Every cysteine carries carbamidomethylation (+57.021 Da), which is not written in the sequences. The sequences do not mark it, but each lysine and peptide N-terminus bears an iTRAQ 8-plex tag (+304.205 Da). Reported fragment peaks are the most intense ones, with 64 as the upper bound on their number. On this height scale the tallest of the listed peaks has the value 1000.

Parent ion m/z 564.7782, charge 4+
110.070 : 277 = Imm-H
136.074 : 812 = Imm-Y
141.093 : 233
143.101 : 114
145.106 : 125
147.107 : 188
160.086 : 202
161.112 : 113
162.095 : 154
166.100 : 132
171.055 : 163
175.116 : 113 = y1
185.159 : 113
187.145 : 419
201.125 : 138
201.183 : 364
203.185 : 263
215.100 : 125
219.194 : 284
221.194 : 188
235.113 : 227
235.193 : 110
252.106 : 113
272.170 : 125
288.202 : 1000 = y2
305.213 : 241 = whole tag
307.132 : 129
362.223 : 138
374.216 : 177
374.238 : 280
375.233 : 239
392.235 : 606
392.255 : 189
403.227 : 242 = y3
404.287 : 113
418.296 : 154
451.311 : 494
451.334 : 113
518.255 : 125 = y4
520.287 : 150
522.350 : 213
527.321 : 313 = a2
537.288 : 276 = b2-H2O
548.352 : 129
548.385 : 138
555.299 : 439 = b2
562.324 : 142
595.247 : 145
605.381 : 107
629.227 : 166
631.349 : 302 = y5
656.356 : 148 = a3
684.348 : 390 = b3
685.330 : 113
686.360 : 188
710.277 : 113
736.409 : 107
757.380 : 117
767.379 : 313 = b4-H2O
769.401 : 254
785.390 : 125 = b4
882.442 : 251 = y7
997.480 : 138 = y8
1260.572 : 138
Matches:
* SYETLVDFDNHLDDIR	0.99
Elemental formula: C92[13C]7H150N25[15N]O34
Calculated monoisotopic mass: 2255.1013 Da
Precursor error: -7.8 ppm
Share of listed intensity explained: 39%
Bonds covered: 10 of 15
Precursor neutral mass: 2255.084 Da
Order not fixed by the main ion series: S1-Y2, L5-F8, N10-H11

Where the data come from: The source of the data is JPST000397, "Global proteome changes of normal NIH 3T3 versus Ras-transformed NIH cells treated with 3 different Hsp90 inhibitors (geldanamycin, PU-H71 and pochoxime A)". organism=Mus musculus. The sample: material: cultured fibroblast cells; time: 24 h treatment; medium: DMEM with 10% fetal bovine serum; mixed in run: normal NIH-3T3 and Ras-transformed NIH-3T3 cells treated with vehicle (DMSO), geldanamycin, PU-H71 or pochoxime A. Enzyme: trypsin. Instrument for these spectra: TripleTOF 5600.